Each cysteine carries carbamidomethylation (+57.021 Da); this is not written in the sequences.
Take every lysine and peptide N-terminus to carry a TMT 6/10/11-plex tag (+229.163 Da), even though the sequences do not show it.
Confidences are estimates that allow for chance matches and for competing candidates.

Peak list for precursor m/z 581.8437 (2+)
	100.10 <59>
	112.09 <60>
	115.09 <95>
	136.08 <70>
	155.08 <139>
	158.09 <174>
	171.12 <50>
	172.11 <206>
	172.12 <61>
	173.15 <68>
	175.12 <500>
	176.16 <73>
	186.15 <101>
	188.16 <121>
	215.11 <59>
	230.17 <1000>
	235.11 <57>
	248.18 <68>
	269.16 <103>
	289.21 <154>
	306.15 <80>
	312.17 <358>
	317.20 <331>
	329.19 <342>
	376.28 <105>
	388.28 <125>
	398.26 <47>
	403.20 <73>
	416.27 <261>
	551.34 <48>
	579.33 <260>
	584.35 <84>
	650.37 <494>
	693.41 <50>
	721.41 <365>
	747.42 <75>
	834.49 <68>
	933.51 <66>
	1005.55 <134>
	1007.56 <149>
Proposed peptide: SVYAAIPGR (prob. 99%)
Modifications: only the fixed ones; Elemental formula: C50[13C]4H88N13[15N]O14; Precursor mass error: +1.7 ppm; Bonds covered: 7 of 8; Source protein: Amine oxidase (EHUX00137_LOCUS34661, A0A7S3WW15); Position in protein: 496-504; Species: Emiliania huxleyi
Peak assignments:
m/z 175.12: y1
m/z 329.19: y3
m/z 584.35: y6
m/z 747.42: y7
m/z 317.20: b1
m/z 416.27: b2
m/z 579.33: b3
m/z 650.37: b4
m/z 721.41: b5
m/z 834.49: b6
m/z 158.09: y1-NH3
m/z 215.11: y2-NH3
m/z 312.17: y3-NH3
m/z 398.26: b2-H2O
m/z 289.21: a1
m/z 388.28: a2
m/z 551.34: a3
m/z 693.41: a5
m/z 155.08: internal PG
m/z 235.11: internal YA
m/z 306.15: internal YAA
m/z 112.09: immonium R-NH3
m/z 136.08: immonium Y
m/z 230.17: tag ion

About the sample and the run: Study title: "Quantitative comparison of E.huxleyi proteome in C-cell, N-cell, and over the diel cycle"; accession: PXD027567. Sample: Emiliania huxleyi. The sample was digested using trypsin. The instrument was Q Exactive HF, and the fragmentation method was HCD.